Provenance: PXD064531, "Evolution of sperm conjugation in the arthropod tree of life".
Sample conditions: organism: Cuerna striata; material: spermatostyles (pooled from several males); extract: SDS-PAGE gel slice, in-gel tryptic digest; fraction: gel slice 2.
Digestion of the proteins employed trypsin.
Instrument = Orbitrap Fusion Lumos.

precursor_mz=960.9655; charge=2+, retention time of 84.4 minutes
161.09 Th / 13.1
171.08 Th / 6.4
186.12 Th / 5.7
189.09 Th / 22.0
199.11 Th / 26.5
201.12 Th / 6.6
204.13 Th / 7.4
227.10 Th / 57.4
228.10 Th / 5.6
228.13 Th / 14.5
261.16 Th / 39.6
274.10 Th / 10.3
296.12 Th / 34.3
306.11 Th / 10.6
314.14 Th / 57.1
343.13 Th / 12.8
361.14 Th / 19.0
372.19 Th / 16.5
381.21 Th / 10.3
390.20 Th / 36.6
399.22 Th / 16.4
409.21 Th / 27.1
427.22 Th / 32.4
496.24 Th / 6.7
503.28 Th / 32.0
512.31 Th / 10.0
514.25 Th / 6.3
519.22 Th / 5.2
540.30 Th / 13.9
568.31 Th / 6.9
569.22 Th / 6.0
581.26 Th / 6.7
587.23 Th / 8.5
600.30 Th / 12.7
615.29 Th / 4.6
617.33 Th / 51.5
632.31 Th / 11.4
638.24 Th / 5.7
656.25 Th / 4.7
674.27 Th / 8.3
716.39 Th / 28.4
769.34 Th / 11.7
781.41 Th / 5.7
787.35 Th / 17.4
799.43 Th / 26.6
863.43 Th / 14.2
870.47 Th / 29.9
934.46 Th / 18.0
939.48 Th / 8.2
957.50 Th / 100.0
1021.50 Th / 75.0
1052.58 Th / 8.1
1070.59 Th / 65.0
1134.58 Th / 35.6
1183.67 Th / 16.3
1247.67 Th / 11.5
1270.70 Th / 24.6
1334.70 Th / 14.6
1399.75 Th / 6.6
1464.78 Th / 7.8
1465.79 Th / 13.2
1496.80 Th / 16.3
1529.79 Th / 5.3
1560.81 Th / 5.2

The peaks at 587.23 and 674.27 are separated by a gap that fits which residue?
Observed difference: 87.04. Matching residue: serine (S). Residue mass: 87.03.

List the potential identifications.
1. STGDPESLISAM(+15.99)VNLEGGK [0.99]

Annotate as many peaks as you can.
957.50 is y10-64, 1021.50 is y10, 1070.59 is y11-64, 227.10 is internal PE, 314.14 is internal PES, 617.33 is y6, 261.16 is y3, 390.20 is y4, 1134.58 is y11, 296.12 is internal PES-18, 427.22 is internal PESL, 503.28 is y5, 870.47 is y9-64, 716.39 is y7, 799.43 is y8-64, 199.11 is internal PE-28, 1270.70 is y13-64, 189.09 is b2, 361.14 is b4, 934.46 is y9, 787.35 is b8, 372.19 is y4-18, 1183.67 is y12-64, 1496.80 is y15-64, 1334.70 is y13, 228.13 is internal NL, 863.43 is y8, 540.30 is internal PESLI, 161.09 is a2, 343.13 is b4-18, 600.30 is y6-17, 769.34 is b8-18, 1247.67 is y12, 306.11 is internal SAM(+15.99), 274.10 is internal TGD, 587.23 is b6, 674.27 is b7, 204.13 is y2, 1399.75 is y14-64, 201.12 is internal SL, 171.08 is b2-18, 569.22 is b6-18, 186.12 is y2-18, 228.10 is b3-18, 1560.81 is y15, 656.25 is b7-18